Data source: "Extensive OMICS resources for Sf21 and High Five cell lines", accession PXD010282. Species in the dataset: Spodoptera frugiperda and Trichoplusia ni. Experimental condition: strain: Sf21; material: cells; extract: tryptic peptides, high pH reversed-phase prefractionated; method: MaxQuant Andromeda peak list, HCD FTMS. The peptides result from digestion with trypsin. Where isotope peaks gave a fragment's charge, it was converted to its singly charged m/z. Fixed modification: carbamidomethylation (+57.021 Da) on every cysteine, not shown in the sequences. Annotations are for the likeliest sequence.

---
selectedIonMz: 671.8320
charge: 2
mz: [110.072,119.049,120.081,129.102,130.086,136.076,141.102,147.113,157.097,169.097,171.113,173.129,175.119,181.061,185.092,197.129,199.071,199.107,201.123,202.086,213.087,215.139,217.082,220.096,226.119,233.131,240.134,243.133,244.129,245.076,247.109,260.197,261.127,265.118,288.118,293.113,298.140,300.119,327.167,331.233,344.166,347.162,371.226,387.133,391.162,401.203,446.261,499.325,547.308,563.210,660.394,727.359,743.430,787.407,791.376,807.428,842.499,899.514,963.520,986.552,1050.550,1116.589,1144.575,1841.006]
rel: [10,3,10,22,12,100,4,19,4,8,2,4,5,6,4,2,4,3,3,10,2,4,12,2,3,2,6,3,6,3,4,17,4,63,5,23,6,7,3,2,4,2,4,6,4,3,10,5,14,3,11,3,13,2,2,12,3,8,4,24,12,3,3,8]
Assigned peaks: 129.10 = y1-H2O, 130.09 = y1-NH3, 136.08 = immonium Y, 147.11 = y1, 157.10 = GV internal, 197.13 = LT-H2O internal, 199.07 = ES-H2O internal, 215.14 = LT internal, 217.08 = ES internal, 226.12 = SGV-H2O internal, 233.13 = M[Oxidation]L-CO internal, 243.13 = EL internal, 244.13 = SGV internal, 247.11 = VM[Oxidation] internal, 260.20 = y2, 261.13 = M[Oxidation]L internal, 265.12 = a2, 288.12 = TGE internal, 293.11 = b2, 371.23 = y3-H2O, 391.16 = SGVM[Oxidation] internal, 401.20 = LTGE internal, 446.26 = y4, 547.31 = y5, 660.39 = y6, 743.43 = y7-CH4SO, 807.43 = y7, 842.50 = y8-CH4SO, 899.51 = y9-CH4SO, 963.52 = y9, 986.55 = y10-CH4SO, 1050.55 = y10
Putative IDs:
1. YESGVM[Oxidation]LTGELK | 0.99
PTMs: oxidation on M6; Intensity explained: 74%; Bond coverage: 8 of 11; Precursor neutral mass: 1341.649 Da; Termini: one end was not made by the enzyme; Residues whose order the peaks leave open: Y1-E2, G4-V5, G9-E10